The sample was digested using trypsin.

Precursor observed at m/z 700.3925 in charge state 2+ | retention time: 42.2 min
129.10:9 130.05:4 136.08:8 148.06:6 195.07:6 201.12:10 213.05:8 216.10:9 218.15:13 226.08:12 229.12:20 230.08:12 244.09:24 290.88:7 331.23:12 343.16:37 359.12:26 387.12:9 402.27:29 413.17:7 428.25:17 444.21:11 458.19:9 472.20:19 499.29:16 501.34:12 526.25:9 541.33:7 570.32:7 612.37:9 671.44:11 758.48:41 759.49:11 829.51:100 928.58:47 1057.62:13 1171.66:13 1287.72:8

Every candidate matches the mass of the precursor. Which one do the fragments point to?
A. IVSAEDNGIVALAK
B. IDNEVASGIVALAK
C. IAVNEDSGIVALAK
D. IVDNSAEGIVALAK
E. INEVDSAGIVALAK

Choice B, IDNEVASGIVALAK. The b and y ion matches total 5 for A, 13 for B, 6 for C, 5 for D and 6 for E.

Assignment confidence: 99%
What each peak is:
m/z 829.51: y9
m/z 928.58: y10
m/z 758.48: y8
m/z 343.16: b3
m/z 402.27: y4
m/z 359.12: int. DNE
m/z 244.09: int. NE
m/z 229.12: b2
m/z 472.20: b4
m/z 1057.62: y11
m/z 1171.66: y12
m/z 218.15: y2
m/z 501.34: y5
m/z 331.23: y3
m/z 226.08: int. NE-H2O
m/z 230.08: int. DN
m/z 671.44: y7
m/z 444.21: a4
m/z 201.12: a2
m/z 216.10: int. ASG
m/z 458.19: int. DNEV
m/z 129.10: y1-H2O